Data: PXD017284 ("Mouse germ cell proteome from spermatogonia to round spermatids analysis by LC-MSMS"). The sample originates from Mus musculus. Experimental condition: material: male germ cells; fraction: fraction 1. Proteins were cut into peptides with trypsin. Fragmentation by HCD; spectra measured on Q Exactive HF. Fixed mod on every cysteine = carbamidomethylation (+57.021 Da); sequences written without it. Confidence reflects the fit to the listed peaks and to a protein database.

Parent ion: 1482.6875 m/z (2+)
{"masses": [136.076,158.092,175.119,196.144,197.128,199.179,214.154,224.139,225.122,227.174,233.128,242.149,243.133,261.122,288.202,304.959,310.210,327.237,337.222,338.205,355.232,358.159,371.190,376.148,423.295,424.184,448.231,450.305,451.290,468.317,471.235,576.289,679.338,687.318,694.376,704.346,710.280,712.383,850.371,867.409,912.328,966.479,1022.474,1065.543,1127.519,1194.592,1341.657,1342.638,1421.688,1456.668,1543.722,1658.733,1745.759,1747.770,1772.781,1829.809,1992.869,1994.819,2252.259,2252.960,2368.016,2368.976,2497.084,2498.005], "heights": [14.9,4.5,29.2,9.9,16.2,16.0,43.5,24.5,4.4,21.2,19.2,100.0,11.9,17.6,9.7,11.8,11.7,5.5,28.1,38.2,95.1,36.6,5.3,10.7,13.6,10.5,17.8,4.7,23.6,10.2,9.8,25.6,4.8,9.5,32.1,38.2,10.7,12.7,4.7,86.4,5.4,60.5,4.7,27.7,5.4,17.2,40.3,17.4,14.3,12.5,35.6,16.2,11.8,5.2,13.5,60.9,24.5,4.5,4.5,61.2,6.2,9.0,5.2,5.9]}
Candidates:
- QLIIEDPYYGNDSDFEVVYQQCLR - firm, 99%
Formula: C132H194N32O44S; Monoisotopic mass: 2963.3647 Da; Intensity explained: 86%; Bond coverage: 21 of 23; Organism: Mus musculus
Identified fragments:
136.076  imm. Y
158.092  y1-17
175.119  y1
199.179  int(LI-28)
214.154  a2
224.139  b2-18
225.122  b2-17
227.174  int(LI)
233.128  int(PY-28)
242.149  b2
243.133  int(IE)
261.122  int(PY)
288.202  y2
327.237  a3
337.222  b3-18
338.205  b3-17
355.232  b3
358.159  int(IED)
376.148  int(DPY)
424.184  int(PYY)
448.231  y3
450.305  b4-18
451.290  b4-17
468.317  b4
576.289  y4
687.318  y5-17
694.376  b6-18
704.346  y5
712.383  b6
867.409  y6
966.479  y7
1065.543  y8
1194.592  y9
1341.657  y10
1456.668  y11
1543.722  y12
1658.733  y13
1772.781  y14
1829.809  y15
1992.869  y16
2252.960  y18
2368.016  y19